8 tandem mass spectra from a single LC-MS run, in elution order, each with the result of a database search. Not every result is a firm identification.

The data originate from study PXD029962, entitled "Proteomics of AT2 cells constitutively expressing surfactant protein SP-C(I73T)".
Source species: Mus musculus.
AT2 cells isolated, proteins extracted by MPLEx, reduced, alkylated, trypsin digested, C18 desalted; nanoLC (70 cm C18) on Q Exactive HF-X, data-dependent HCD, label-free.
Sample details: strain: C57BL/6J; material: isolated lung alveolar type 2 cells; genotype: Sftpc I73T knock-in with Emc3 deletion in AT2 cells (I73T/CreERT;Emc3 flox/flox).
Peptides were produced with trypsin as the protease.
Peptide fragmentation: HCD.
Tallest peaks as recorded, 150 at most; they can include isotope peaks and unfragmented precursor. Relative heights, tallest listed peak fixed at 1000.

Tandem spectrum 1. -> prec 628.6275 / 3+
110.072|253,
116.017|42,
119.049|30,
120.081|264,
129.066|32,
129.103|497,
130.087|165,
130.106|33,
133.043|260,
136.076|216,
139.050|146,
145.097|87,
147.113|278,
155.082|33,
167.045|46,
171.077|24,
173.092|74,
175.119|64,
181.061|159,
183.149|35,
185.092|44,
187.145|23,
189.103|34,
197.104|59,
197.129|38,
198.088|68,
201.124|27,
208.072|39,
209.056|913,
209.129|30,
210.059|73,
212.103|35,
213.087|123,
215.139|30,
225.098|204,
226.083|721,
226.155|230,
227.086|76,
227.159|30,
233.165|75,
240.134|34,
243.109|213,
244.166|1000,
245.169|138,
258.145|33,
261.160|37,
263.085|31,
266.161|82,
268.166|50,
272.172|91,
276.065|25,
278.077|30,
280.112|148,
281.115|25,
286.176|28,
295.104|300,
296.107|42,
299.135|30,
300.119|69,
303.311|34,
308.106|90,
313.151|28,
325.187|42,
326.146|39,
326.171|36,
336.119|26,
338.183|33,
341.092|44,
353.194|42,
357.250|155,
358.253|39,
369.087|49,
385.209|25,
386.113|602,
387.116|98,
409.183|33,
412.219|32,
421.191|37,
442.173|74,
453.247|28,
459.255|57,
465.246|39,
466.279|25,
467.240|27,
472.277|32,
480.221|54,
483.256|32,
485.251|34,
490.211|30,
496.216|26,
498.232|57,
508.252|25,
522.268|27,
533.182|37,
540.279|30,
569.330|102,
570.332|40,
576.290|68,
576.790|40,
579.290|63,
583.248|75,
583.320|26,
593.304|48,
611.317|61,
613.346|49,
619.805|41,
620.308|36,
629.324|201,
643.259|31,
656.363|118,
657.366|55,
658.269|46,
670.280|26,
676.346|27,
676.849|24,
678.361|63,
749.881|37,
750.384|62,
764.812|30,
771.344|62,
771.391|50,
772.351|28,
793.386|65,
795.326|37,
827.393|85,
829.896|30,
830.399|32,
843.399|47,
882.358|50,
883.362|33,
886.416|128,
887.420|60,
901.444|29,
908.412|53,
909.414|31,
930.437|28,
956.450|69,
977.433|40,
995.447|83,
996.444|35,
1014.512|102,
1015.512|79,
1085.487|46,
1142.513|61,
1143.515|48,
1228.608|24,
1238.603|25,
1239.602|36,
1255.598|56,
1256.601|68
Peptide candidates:
1. NE[Dehydrated]C[Carbamidomethyl]FLSHKDDSPDLPK [highly likely]
Calculated mass: 1882.8520 Da
Order not fixed by the main ion series: N1-E2
Matched peaks: 147.11 -> y1, 244.17 -> y2, 357.25 -> y3, 472.28 -> y4, 569.33 -> y5, 656.36 -> y6, 771.39 -> y7, 886.42 -> y8, 1014.51 -> y9, 576.29 -> y10++, 1238.60 -> y11, 619.81 -> y11++, 676.35 -> y12++, 749.88 -> y13++, 829.90 -> y14++, 226.08 -> b2, 386.11 -> b3, 533.18 -> b4, 658.27 -> b11++, 129.10 -> y1-H2O, 130.09 -> y1-NH3, 226.16 -> y2-H2O, 208.07 -> b2-H2O, 209.06 -> b2-NH3, 369.09 -> b3-NH3, 198.09 -> a2, 185.09 -> internal SP, 197.10 -> internal SH-CO, 201.12 -> internal LS, 213.09 -> internal PD, 225.10 -> internal SH, 233.17 -> internal FL-CO, 261.16 -> internal FL, 266.16 -> internal HK, 280.11 -> internal C[Carbamidomethyl]F-CO, 300.12 -> internal DSP, 308.11 -> internal C[Carbamidomethyl]F, 326.17 -> internal PDL, 338.18 -> internal LSH, 353.19 -> internal SHK, 421.19 -> internal C[Carbamidomethyl]FL, 466.28 -> internal LSHK, 485.25 -> internal FLSH, 496.22 -> internal HKDD, 110.07 -> immonium H, 120.08 -> immonium F, 133.04 -> immonium C(cam), 130.11 -> y1-H2O isotope, 210.06 -> b2-NH3 isotope, 227.09 -> b2 isotope, 227.16 -> y2-H2O isotope, 245.17 -> y2 isotope, 281.12 -> internal C[Carbamidomethyl]F-CO isotope, 358.25 -> y3 isotope, 387.12 -> b3 isotope, 570.33 -> y5 isotope, 576.79 -> y10++ isotope, 620.31 -> y11++ isotope, 657.37 -> y6 isotope, 676.85 -> y12++ isotope, 750.38 -> y13++ isotope, 830.40 -> y14++ isotope, 887.42 -> y8 isotope, 1015.51 -> y9 isotope, 1239.60 -> y11 isotope

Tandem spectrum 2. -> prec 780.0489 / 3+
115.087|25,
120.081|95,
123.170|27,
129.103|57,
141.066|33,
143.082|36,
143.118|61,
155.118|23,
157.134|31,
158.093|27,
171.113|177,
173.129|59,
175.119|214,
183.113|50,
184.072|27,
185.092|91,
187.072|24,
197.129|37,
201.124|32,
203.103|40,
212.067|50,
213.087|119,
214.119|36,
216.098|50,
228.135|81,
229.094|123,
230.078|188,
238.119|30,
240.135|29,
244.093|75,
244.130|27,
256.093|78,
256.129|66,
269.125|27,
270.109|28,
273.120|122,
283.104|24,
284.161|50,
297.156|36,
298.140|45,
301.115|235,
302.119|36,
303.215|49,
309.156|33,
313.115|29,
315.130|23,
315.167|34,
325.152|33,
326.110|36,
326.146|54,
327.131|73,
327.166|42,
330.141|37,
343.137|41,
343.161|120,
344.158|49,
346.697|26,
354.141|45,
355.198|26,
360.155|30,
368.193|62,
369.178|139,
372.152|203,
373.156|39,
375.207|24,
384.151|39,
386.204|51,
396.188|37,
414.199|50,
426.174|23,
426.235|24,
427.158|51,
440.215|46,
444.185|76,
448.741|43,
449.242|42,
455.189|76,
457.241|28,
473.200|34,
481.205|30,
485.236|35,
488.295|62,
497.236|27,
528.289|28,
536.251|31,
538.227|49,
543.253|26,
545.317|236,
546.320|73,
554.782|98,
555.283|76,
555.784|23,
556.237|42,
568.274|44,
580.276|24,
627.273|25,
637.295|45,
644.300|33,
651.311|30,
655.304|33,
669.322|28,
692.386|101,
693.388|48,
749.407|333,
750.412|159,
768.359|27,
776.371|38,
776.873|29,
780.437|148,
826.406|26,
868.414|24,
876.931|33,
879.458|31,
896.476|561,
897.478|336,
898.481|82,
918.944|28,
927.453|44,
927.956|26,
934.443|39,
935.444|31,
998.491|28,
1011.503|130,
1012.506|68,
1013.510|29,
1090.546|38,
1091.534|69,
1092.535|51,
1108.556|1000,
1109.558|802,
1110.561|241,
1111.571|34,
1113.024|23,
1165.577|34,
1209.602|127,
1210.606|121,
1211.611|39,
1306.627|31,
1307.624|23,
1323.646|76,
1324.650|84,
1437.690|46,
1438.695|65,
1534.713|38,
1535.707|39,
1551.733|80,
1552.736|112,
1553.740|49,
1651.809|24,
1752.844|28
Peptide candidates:
1. IGGDAATTVNNNTPDFGFGGQKR at M+1 [highly likely]
Calculated mass: 2336.1145 Da
Order not fixed by the main ion series: I1-G2, T7-V9, G20-Q21
Matched peaks: 175.12 -> y1, 303.22 -> y2, 488.30 -> y4, 545.32 -> y5, 692.39 -> y6, 346.70 -> y6++, 749.41 -> y7, 375.21 -> y7++, 896.48 -> y8, 448.74 -> y8++, 1011.50 -> y9, 1108.56 -> y10, 554.78 -> y10++, 1209.60 -> y11, 1323.65 -> y12, 1437.69 -> y13, 1551.73 -> y14, 776.37 -> y14++, 171.11 -> b2, 228.14 -> b3, 343.16 -> b4, 414.20 -> b5, 485.24 -> b6, 158.09 -> y1-NH3, 528.29 -> y5-NH3, 1090.55 -> y10-H2O, 1091.53 -> y10-NH3, 1306.63 -> y12-NH3, 1534.71 -> y14-NH3, 325.15 -> b4-H2O, 396.19 -> b5-H2O, 568.27 -> b7-H2O, 669.32 -> b8-H2O, 143.12 -> a2, 315.17 -> a4, 386.20 -> a5, 457.24 -> a6, 115.09 -> internal AA-CO, 143.08 -> internal AA, 173.13 -> internal TV-CO, 183.11 -> internal TV-H2O, 185.09 -> internal PD-CO, 187.07 -> internal DA, 201.12 -> internal TV, 203.10 -> internal TT, 213.09 -> internal PD, 214.12 -> internal VN, 216.10 -> internal NT, 229.09 -> internal NN, 230.08 -> internal GGD, 244.09 -> internal GDA, 244.13 -> internal AAT, 301.12 -> internal GGDA, 315.13 -> internal GDAA, 330.14 -> internal NNT, 343.14 -> internal NNN, 360.16 -> internal PDF, 444.19 -> internal NNNT, 120.08 -> immonium F, 302.12 -> internal GGDA isotope, 449.24 -> y8++ isotope, 546.32 -> y5 isotope, 555.28 -> y10++ isotope, 555.78 -> y10++ 2nd isotope, 693.39 -> y6 isotope, 750.41 -> y7 isotope, 776.87 -> y14++ isotope, 897.48 -> y8 isotope, 898.48 -> y8 2nd isotope, 1012.51 -> y9 isotope, 1013.51 -> y9 2nd isotope, 1092.54 -> y10-NH3 isotope, 1109.56 -> y10 isotope, 1110.56 -> y10 2nd isotope, 1111.57 -> y10 3rd isotope, 1210.61 -> y11 isotope, 1211.61 -> y11 2nd isotope, 1307.62 -> y12-NH3 isotope, 1324.65 -> y12 isotope, 1438.70 -> y13 isotope, 1535.71 -> y14-NH3 isotope, 1552.74 -> y14 isotope, 1553.74 -> y14 2nd isotope

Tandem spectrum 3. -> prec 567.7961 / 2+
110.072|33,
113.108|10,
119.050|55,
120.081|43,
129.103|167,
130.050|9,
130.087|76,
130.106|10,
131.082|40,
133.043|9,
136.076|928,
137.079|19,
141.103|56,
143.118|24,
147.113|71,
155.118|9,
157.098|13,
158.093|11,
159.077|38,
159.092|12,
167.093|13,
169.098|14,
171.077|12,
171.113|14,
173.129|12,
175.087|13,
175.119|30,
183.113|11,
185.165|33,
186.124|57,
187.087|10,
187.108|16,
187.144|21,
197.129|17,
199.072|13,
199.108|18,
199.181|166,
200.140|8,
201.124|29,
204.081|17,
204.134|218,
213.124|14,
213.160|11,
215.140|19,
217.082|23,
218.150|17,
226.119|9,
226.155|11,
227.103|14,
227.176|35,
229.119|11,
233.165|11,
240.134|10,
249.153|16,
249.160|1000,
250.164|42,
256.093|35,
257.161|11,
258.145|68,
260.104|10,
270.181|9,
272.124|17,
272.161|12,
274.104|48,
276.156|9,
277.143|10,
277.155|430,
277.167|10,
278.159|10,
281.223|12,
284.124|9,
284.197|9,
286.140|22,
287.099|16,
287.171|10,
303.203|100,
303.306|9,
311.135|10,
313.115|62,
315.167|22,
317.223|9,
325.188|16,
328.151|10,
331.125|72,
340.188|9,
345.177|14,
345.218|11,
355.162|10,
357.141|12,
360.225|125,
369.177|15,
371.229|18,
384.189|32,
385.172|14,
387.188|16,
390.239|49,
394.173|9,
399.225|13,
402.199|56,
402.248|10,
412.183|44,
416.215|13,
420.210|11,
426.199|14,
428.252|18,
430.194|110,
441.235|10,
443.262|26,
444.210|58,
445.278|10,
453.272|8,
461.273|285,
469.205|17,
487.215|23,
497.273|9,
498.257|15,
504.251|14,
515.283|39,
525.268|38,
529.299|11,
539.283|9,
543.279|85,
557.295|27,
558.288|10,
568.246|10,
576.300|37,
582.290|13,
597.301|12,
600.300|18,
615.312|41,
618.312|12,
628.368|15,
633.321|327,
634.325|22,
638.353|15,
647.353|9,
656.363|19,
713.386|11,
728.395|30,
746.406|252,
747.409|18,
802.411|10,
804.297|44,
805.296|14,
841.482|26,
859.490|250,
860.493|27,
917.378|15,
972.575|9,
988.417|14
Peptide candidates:
1. SENVKDKDAK at M+1 [highly likely]
Calculated mass: 1132.5724 Da
Order not fixed by the main ion series: S1-E2, K7-D8
Matched peaks: 147.11 -> y1, 218.15 -> y2, 461.27 -> y4, 576.30 -> y5, 217.08 -> b2, 331.13 -> b3, 430.19 -> b4, 558.29 -> b5, 129.10 -> y1-H2O, 130.09 -> y1-NH3, 200.14 -> y2-H2O, 201.12 -> y2-NH3, 315.17 -> y3-H2O, 443.26 -> y4-H2O, 199.07 -> b2-H2O, 313.12 -> b3-H2O, 412.18 -> b4-H2O, 402.20 -> a4, 130.11 -> y1-H2O isotope

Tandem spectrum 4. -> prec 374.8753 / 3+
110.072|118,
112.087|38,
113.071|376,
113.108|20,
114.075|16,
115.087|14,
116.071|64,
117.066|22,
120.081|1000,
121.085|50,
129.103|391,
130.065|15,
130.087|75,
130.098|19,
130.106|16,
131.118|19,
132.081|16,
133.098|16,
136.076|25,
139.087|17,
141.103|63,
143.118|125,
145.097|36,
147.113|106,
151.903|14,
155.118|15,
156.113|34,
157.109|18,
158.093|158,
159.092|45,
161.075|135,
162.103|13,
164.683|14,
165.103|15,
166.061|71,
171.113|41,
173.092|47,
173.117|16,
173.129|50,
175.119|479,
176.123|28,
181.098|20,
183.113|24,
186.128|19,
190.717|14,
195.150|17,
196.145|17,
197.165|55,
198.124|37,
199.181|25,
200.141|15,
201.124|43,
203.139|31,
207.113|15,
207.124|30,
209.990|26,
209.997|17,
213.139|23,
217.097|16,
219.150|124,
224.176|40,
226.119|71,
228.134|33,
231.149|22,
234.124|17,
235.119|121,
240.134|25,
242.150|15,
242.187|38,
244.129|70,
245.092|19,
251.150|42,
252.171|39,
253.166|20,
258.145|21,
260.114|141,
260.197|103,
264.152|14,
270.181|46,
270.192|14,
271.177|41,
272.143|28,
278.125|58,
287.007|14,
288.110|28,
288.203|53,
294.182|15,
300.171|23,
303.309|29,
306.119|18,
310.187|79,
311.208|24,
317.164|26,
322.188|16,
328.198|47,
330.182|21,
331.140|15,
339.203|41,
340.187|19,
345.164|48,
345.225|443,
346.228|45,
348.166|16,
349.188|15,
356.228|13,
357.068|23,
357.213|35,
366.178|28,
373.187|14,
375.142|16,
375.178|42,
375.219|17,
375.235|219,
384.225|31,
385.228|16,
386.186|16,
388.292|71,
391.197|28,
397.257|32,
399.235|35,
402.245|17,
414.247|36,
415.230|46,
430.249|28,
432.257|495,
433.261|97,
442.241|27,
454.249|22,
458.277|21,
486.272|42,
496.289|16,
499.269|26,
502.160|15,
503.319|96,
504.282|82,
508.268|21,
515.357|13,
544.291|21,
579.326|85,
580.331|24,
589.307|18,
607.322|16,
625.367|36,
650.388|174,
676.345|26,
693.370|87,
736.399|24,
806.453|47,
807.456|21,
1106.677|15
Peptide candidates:
1. MK[Carbamidomethyl]LNFSGLR [about even]
2. [Carbamidomethyl]-MKLNFSGLR [less likely]
Positional isomers that this scan does not fully resolve.
Matched peaks under the best match: 175.12 -> y1, 288.20 -> y2, 345.23 -> y3, 173.12 -> y3++, 432.26 -> y4, 579.33 -> y5, 693.37 -> y6, 806.45 -> y7, 496.29 -> y8++, 317.16 -> b2, 430.25 -> b3, 544.29 -> b4, 157.11 -> y1-H2O, 158.09 -> y1-NH3, 270.19 -> y2-H2O, 271.18 -> y2-NH3, 328.20 -> y3-NH3, 414.25 -> y4-H2O, 415.23 -> y4-NH3, 676.35 -> y6-NH3, 207.11 -> b3-NH3++, 143.12 -> internal GL-CO, 171.11 -> internal GL, 200.14 -> internal LN-CO, 228.13 -> internal LN, 240.13 -> internal SGL-H2O, 258.15 -> internal SGL, 112.09 -> immonium R-NH3, 120.08 -> immonium F, 121.09 -> immonium F isotope, 176.12 -> y1 isotope, 346.23 -> y3 isotope, 433.26 -> y4 isotope, 580.33 -> y5 isotope, 807.46 -> y7 isotope

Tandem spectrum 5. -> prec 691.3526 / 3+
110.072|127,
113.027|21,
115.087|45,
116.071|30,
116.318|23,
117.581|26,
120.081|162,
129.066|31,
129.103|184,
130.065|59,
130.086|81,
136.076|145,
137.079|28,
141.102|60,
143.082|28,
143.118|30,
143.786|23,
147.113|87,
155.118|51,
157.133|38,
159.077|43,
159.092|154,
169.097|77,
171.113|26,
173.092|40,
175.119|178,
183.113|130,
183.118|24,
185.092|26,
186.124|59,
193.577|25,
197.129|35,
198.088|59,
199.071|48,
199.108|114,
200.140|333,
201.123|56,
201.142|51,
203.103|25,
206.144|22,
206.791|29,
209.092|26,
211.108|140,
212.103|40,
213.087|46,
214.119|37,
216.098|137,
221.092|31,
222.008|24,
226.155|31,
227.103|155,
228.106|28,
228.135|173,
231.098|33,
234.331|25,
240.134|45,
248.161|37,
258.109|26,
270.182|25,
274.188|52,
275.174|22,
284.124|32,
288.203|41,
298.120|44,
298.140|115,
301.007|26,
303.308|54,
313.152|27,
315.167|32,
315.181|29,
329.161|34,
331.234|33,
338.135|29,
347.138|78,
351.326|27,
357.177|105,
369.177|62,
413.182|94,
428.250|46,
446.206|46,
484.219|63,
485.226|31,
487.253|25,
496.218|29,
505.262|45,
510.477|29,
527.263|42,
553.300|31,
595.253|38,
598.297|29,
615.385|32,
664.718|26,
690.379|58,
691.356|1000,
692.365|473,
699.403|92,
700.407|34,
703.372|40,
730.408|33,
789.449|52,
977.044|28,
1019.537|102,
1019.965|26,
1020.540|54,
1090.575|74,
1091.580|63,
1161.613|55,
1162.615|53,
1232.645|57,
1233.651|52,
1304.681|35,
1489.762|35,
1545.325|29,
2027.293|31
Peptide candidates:
1. NLEPEWAAAATEVK[Carbamidomethyl]EQTK [more likely than not]
Matched peaks: 147.11 -> y1, 248.16 -> y2, 505.26 -> y4, 789.45 -> y6, 1019.54 -> y8, 1090.58 -> y9, 1161.61 -> y10, 1232.65 -> y11, 1489.76 -> y13, 228.14 -> b2, 357.18 -> b3, 129.10 -> y1-H2O, 130.09 -> y1-NH3, 116.07 -> y2-NH3++, 487.25 -> y4-H2O, 211.11 -> b2-NH3, 200.14 -> a2, 214.12 -> internal AAA, 315.17 -> internal AAAT, 329.16 -> internal WAA, 413.18 -> internal PEW, 484.22 -> internal PEWA, 159.09 -> immonium W, 201.14 -> a2 isotope, 485.23 -> internal PEWA isotope, 1020.54 -> y8 isotope, 1091.58 -> y9 isotope, 1162.62 -> y10 isotope, 1233.65 -> y11 isotope

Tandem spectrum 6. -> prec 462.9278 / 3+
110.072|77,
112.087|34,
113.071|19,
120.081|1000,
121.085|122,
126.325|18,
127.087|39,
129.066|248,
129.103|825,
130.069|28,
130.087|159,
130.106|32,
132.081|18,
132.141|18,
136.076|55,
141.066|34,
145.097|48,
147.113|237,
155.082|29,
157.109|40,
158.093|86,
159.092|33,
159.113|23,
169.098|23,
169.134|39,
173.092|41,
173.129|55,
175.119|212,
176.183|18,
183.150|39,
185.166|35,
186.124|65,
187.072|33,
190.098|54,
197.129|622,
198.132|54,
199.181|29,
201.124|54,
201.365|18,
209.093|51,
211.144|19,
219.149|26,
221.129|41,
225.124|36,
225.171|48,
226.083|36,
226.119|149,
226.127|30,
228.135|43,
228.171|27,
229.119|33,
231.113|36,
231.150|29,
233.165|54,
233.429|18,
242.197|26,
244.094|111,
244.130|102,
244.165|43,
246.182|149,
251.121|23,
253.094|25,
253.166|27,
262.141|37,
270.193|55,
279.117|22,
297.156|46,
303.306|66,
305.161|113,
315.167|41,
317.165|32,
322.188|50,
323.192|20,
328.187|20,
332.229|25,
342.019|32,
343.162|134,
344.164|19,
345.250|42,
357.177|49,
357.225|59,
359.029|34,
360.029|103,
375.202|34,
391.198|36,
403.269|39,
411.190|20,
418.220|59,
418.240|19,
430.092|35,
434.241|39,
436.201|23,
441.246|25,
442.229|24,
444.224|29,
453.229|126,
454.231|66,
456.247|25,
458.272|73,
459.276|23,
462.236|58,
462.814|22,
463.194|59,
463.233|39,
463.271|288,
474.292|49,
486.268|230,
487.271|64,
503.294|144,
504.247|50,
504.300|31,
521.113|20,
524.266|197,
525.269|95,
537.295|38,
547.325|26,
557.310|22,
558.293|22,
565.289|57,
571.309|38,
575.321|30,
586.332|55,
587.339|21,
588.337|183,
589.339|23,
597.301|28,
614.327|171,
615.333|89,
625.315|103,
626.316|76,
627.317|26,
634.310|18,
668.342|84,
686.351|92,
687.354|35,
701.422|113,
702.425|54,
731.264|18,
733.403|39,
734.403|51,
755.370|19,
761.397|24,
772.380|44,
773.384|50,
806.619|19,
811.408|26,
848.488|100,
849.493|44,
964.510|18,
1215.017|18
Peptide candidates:
1. EIAD[Dehydrated]KFINEVVK [about even]
2. E[Dehydrated]IADKFINEVVK [less likely]
Positional isomers that this scan does not fully resolve.
Matched peaks under the best match: 147.11 -> y1, 246.18 -> y2, 345.25 -> y3, 173.13 -> y3++, 474.29 -> y4, 588.34 -> y5, 701.42 -> y6, 848.49 -> y7, 411.19 -> b4, 686.35 -> b6, 129.10 -> y1-H2O, 130.09 -> y1-NH3, 228.17 -> y2-H2O, 225.12 -> b2-H2O, 668.34 -> b6-H2O, 297.16 -> internal AD[Dehydrated]K, 328.19 -> internal EVV, 343.16 -> internal NEV, 357.18 -> internal INE, 375.20 -> internal FIN, 442.23 -> internal NEVV, 444.22 -> internal AD[Dehydrated]KF, 456.25 -> internal INEV, 486.27 -> internal D[Dehydrated]KFI, 504.25 -> internal FINE, 120.08 -> immonium F, 121.09 -> immonium F isotope, 130.11 -> y1-H2O isotope, 344.16 -> internal NEV isotope, 487.27 -> internal D[Dehydrated]KFI isotope, 589.34 -> y5 isotope, 687.35 -> b6 isotope, 702.43 -> y6 isotope, 849.49 -> y7 isotope

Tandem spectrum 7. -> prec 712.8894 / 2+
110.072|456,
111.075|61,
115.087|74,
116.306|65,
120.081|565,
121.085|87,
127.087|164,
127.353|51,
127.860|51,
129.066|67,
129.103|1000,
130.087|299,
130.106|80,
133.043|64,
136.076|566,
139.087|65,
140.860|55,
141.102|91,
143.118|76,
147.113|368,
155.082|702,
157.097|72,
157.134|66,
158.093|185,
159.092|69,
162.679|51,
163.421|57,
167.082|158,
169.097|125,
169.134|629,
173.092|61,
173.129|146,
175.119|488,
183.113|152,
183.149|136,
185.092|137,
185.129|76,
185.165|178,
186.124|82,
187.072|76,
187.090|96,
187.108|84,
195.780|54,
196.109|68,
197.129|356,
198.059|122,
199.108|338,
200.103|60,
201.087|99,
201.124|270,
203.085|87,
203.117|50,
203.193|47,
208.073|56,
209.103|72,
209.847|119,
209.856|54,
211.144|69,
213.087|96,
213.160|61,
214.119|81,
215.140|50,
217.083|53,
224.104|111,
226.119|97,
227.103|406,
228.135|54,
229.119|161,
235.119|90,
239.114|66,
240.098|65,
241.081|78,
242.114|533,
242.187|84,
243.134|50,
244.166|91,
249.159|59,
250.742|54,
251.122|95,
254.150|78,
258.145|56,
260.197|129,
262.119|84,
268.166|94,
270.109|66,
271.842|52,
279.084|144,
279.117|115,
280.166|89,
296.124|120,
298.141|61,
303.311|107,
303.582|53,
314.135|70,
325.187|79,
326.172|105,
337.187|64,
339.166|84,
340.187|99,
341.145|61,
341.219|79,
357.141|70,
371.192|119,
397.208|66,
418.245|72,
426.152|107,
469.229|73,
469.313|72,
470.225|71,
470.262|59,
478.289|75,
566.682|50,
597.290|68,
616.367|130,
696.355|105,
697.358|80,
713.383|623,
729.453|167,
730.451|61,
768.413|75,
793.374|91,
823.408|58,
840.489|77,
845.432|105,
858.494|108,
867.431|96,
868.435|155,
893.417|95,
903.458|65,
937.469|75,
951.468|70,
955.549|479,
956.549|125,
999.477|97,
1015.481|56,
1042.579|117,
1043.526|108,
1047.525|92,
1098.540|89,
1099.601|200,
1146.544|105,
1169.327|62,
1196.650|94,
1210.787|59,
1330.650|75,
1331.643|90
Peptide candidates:
1. LDPGSPELQ[Deamidated]QVLK [highly likely]
2. LDPGSPELQQ[Deamidated]VLK [less likely]
Positional isomers that this scan does not fully resolve.
Calculated mass: 1423.7559 Da
Order not fixed by the main ion series: L1-D2, Q9-V11
Matched peaks under the best match: 147.11 -> y1, 260.20 -> y2, 616.37 -> y5, 729.45 -> y6, 858.49 -> y7, 955.55 -> y8, 1042.58 -> y9, 1099.60 -> y10, 1196.65 -> y11, 229.12 -> b2, 326.17 -> b3, 470.23 -> b5, 129.10 -> y1-H2O, 130.09 -> y1-NH3, 242.19 -> y2-H2O, 469.31 -> y4-H2O, 840.49 -> y7-H2O, 201.12 -> a2, 130.11 -> y1-H2O isotope, 730.45 -> y6 isotope, 956.55 -> y8 isotope

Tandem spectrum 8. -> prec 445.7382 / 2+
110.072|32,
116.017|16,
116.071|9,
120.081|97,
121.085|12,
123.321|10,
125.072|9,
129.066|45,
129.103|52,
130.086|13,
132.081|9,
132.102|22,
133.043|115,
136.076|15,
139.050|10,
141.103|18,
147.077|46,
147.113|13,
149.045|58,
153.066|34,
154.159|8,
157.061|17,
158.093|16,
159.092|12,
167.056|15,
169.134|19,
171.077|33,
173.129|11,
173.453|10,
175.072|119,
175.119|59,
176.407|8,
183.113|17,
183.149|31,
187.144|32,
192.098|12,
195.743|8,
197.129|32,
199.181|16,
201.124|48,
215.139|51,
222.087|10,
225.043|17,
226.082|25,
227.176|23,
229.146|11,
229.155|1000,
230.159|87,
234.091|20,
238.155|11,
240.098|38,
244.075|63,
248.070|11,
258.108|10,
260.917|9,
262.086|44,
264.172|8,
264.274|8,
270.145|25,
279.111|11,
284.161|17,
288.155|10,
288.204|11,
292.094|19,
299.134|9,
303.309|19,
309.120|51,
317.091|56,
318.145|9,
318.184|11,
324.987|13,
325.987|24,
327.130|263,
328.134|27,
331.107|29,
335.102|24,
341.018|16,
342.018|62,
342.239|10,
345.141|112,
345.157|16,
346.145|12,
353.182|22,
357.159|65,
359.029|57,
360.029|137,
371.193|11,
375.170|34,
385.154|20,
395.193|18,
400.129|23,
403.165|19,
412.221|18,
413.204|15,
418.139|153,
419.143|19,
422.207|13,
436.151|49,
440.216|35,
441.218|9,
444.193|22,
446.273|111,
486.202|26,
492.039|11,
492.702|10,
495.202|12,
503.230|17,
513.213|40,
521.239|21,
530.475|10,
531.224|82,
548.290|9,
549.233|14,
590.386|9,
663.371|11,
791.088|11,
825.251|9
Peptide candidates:
1. SSC[Carbamidomethyl]TIIPL [almost certain]
Calculated mass: 889.4579 Da
Order not fixed by the main ion series: none
Matched peaks: 132.10 -> y1, 229.16 -> y2, 342.24 -> y3, 175.07 -> b2, 335.10 -> b3, 436.15 -> b4, 549.23 -> b5, 157.06 -> b2-H2O, 317.09 -> b3-H2O, 418.14 -> b4-H2O, 531.22 -> b5-H2O, 147.08 -> a2, 521.24 -> a5, 357.16 -> internal C[Carbamidomethyl]TI-H2O, 375.17 -> internal C[Carbamidomethyl]TI, 133.04 -> immonium C(cam), 230.16 -> y2 isotope, 419.14 -> b4-H2O isotope